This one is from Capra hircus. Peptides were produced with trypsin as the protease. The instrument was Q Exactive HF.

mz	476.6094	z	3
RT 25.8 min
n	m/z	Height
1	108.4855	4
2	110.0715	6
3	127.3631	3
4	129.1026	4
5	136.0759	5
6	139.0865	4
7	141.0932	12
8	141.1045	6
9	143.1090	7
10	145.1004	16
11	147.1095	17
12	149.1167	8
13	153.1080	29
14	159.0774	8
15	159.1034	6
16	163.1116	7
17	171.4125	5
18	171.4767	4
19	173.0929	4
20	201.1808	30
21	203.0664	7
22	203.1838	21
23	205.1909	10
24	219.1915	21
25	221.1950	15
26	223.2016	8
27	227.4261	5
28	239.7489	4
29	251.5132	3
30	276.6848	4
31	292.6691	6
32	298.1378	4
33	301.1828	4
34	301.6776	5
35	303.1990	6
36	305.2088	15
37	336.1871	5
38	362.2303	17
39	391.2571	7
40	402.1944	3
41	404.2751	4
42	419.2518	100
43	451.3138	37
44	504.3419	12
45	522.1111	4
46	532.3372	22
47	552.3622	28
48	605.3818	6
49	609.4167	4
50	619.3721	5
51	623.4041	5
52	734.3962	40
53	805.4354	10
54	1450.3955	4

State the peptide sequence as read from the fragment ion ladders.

Neutral mass 1426.806 Da (precursor m/z 476.6094, 3+).

Series: y; read from: C-terminus; start: water plus a proton (19.018):
y1 451.3138: +432.2960 = K(+304.21)
y2 552.3622: +101.0484 = T
y3 623.4041: +71.0419 = A
Going from the last y ion to the whole peptide (MH+): 804.41 = residues not identified by this step

b ladder, starting at 1.007 for a proton, read from the N-terminus:
b1 419.2518: +418.2445 = N with the terminal +304.21
b2 532.3372: +113.0854 = L/I
b3 619.3721: +87.0349 = S
b4 734.3962: +115.0241 = D
b5 805.4354: +71.0392 = A
Gap from the last b ion to MH+ - H2O: 604.37 = residues not identified by this step

Answer: the peptide is [iTRAQ8plex]-NLSDAATK[iTRAQ8plex], with calculated mass 1426.824 Da. The mass differences alone cannot distinguish L from I.

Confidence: good
Ion assignments: 451.3138 (y1), 552.3622 (y2), 276.6848 (y2++), 623.4041 (y3), 419.2518 (b1), 532.3372 (b2), 619.3721 (b3), 734.3962 (b4), 805.4354 (b5), 605.3818 (y3-H2O), 303.1990 (y3-H2O++), 391.2571 (a1), 504.3419 (a2), 173.0929 (int(AT)), 203.0664 (int(SD)), 305.2088 (tag ion)